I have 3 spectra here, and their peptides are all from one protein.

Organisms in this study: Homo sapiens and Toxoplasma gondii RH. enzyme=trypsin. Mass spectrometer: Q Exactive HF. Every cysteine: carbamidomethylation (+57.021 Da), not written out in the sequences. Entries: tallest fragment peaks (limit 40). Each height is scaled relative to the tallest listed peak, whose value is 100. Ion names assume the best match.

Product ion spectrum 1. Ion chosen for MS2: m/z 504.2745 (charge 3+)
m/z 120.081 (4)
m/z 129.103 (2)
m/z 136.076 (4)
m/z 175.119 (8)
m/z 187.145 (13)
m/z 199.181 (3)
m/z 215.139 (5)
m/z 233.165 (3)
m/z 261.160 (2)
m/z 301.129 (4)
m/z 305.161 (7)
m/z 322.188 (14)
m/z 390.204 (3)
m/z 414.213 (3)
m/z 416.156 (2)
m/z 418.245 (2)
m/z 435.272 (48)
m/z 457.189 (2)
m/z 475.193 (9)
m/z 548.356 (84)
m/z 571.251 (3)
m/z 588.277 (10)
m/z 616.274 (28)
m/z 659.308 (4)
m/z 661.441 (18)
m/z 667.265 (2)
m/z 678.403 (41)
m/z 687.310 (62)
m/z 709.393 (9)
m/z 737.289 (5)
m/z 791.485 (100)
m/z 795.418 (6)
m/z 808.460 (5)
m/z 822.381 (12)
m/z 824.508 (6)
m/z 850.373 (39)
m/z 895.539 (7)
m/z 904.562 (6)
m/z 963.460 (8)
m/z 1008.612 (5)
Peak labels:
- 175.119: y1
- 322.188: y2
- 435.272: y3
- 548.356: y4
- 661.441: y5
- 824.508: y6
- 895.539: y7
- 616.274: b5
- 687.310: b6
- 850.373: b7
- 963.460: b8
- 305.161: y2-NH3
- 418.245: y3-NH3
- 588.277: a5
- 822.381: a7
- 233.165: int. LF-CO
- 261.160: int. LF
- 301.129: int. YH
- 414.213: int. YHI
- 416.156: int. DYH
- 120.081: immonium F
- 136.076: immonium Y
Proposed peptide: SDYHIAYLLLFR (confidence 0.99)

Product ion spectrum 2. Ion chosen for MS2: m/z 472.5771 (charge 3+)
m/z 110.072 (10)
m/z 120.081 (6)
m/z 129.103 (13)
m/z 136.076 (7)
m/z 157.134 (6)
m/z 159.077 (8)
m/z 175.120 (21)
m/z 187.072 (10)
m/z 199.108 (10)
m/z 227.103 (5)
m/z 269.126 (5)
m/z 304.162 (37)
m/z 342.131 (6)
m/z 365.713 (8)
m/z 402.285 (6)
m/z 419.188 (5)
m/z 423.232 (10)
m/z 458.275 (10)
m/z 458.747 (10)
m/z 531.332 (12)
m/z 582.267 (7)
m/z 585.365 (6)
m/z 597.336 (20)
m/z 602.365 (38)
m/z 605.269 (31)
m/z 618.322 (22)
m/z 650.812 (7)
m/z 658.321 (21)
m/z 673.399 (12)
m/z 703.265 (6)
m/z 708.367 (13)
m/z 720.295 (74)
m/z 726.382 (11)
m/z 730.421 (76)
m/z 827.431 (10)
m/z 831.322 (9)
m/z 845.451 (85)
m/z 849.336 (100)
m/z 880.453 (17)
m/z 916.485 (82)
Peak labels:
- 175.120: y1
- 402.285: y3
- 531.332: y4
- 602.365: y5
- 673.399: y6
- 730.421: y7
- 365.713: y7++
- 845.451: y8
- 423.232: y8++
- 916.485: y9
- 458.747: y9++
- 187.072: b2
- 827.431: y8-H2O
- 159.077: a2
- 708.367: p++
Proposed peptide: GEEALADGAAEVKR (confidence 0.99)

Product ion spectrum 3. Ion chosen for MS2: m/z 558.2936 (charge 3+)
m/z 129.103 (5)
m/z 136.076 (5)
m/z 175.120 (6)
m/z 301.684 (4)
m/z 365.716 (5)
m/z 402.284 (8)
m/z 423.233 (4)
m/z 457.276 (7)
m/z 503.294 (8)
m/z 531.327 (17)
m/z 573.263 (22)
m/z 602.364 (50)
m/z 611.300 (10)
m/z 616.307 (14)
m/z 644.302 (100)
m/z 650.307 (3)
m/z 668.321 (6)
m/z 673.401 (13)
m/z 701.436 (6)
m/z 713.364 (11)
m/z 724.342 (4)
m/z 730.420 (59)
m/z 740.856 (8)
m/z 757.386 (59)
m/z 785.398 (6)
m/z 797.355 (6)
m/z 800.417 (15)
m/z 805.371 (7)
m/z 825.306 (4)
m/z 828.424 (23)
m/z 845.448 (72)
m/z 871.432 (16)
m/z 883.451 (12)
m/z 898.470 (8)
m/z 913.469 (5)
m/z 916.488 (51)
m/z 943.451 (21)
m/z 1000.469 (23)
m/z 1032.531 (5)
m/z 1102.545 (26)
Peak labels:
- 175.120: y1
- 402.284: y3
- 531.327: y4
- 602.364: y5
- 301.684: y5++
- 673.401: y6
- 730.420: y7
- 365.716: y7++
- 845.448: y8
- 423.233: y8++
- 916.488: y9
- 573.263: b5
- 644.302: b6
- 757.386: b7
- 828.424: b8
- 943.451: b9
- 1000.469: b10
- 898.470: y9-H2O
- 616.307: a6
Proposed peptide: TRGEEALADGAAEVKR (confidence 0.99)

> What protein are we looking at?
Ubiquitin carboxyl-terminal hydrolase (BN1205_095190, B9PJX3, Toxoplasma gondii).

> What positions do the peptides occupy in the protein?
TRGEEALADGAAEVKR (277-292), GEEALADGAAEVKR (279-292), SDYHIAYLLLFR (557-568).

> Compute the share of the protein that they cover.
28 of the 607 residues, or 5%.